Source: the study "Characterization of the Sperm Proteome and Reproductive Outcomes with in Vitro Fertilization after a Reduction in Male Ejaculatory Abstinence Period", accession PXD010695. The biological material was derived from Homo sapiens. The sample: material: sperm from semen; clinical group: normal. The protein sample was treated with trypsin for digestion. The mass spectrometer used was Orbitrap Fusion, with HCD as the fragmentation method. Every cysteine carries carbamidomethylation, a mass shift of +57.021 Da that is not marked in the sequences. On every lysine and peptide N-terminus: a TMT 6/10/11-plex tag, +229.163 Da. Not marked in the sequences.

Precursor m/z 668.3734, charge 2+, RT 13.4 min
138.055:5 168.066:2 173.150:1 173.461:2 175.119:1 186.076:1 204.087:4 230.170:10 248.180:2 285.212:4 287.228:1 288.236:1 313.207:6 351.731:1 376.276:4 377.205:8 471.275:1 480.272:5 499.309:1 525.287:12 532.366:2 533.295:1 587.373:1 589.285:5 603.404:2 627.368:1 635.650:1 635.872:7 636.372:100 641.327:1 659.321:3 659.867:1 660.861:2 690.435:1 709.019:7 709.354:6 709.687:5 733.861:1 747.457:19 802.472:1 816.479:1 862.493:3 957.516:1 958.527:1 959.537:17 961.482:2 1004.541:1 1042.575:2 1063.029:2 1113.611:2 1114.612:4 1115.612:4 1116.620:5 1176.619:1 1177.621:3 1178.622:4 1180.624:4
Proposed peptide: M[+15.9949]PN[+0.9840]GSAGVK [99%]
Theoretical neutral mass: 1334.7270 Da
Mass error: +3.9 ppm
Cleavages seen: 6 of 8
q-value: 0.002
From protein: Heat shock 70 kDa protein 4L (HSPA4L, O95757)
Protein's organism: Homo sapiens
Precursor neutral mass: 1334.732 Da
Order taken from the database: P2-N3, G7-V8
Annotated peaks: {"tag ion": 230.170, "y1": 376.276, "b1": 377.205, "y8²⁺": 480.272, "b3-CH4SO": 525.287, "y3": 532.366, "b3": 589.285, "y4": 603.404, "parent-CH4SO²⁺": 636.372, "y5": 690.435, "y6": 747.457, "y8": 959.537}